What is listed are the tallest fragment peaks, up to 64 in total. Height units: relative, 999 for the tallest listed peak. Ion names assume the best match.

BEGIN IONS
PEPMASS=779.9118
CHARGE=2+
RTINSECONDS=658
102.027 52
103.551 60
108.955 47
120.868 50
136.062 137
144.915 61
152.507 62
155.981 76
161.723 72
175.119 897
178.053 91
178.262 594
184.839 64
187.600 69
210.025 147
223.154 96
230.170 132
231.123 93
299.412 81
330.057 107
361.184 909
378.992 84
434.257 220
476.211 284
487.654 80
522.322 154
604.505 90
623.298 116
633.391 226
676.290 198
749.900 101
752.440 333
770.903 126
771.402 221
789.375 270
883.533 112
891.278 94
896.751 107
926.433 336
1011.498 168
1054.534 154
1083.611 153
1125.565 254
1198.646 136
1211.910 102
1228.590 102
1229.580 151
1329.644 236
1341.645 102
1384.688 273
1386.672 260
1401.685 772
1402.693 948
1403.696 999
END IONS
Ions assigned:
175.119,y1
361.184,y3
476.211,y4
633.391,b3
676.290,y6
752.440,b4-H2O
770.903,p-H2O^2
771.402,p-NH3^2
789.375,y7
883.533,b5
926.433,y8
1083.611,b7
1198.646,b8
Ranking:
  EAK[TMTpro]HIAEDADR (99%)
Modified residues: a TMTpro tag on K3
Calculated monoisotopic mass: 1557.8072 Da
Matched intensity: 35%
Bond coverage: 6 of 10
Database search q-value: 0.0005
Organism: Mus musculus
Residues whose order the peaks leave open: E1-K3, A6-E7, A9-D10

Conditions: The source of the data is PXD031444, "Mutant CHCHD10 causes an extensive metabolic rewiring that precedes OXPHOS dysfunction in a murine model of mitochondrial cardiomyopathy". This one is from Mus musculus. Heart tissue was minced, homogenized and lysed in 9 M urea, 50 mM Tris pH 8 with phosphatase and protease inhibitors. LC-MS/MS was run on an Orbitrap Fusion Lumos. Experimental condition: material: heart. The digesting enzyme was trypsin. Instrument used: Orbitrap Fusion Lumos. Fragmentation used: HCD.